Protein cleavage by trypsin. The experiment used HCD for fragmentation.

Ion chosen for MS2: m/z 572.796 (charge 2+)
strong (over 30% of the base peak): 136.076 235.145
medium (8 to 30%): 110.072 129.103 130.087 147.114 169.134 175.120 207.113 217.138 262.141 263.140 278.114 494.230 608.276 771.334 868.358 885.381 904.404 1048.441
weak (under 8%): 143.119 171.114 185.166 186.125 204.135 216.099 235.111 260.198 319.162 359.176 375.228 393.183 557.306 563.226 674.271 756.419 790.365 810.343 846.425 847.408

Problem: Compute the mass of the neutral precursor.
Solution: Subtract 1.00728 from the m/z and multiply the result by 2: 1143.577 Da.

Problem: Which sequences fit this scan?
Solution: VAQENEVDLK (confidence 98%)

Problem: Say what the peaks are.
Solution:
129.103 → y1-H2O
130.087 → y1-NH3
143.119 → a2
147.114 → y1
171.114 → b2
260.198 → y2
375.228 → y3
846.425 → y7